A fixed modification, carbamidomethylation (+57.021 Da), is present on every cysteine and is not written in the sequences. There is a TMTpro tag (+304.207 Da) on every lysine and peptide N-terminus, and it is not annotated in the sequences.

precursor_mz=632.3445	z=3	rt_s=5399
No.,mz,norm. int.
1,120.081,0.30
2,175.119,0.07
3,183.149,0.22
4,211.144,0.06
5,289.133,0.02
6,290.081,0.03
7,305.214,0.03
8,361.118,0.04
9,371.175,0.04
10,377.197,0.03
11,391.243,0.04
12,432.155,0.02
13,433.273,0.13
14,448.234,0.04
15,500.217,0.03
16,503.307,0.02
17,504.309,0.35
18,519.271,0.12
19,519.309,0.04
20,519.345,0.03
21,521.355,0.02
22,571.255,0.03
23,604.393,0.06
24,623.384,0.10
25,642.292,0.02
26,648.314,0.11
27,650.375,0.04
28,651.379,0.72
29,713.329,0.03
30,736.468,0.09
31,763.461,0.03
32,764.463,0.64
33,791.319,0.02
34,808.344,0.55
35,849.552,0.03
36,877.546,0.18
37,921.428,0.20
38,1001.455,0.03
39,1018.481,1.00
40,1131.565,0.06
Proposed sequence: QAFLLPICEAAAMR - 99%
Mods: only the fixed ones
Molecular formula: C78[13C]7H140N20[15N]2O22S2
Calculated mass: 1894.0130 Da
Matched intensity: 95%
Backbone bonds with an ion: 12 of 13
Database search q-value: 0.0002
Order taken from the database: A12-M13
Peak assignments: {"immonium F": 120.08, "y1": 175.12, "internal LP-28": 183.15, "internal LP": 211.14, "y2-17": 289.13, "internal CE": 290.08, "intact tag": 305.21, "internal CEA": 361.12, "internal PIC": 371.18, "y3": 377.20, "internal CEAA": 432.16, "b1": 433.27, "y4": 448.23, "internal PICE": 500.22, "b2": 504.31, "y5": 519.27, "internal PICEA": 571.26, "a3": 623.38, "internal PICEAA": 642.29, "y6": 648.31, "b3": 651.38, "a4": 736.47, "b4": 764.46, "y7-17": 791.32, "y7": 808.34, "a5": 849.55, "b5": 877.55, "y8": 921.43, "y9-17": 1001.46, "y9": 1018.48, "y10": 1131.57}

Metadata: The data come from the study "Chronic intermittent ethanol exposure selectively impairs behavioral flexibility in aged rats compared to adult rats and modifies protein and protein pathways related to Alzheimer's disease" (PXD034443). The origin of the sample is Rattus norvegicus. Experimental condition: material: hippocampus; time: young adult (8 weeks old at start); tmt mix: ethanol gavage and water gavage rats; fraction: 14. Peptides were produced with trypsin as the protease. Spectra from Q Exactive HF.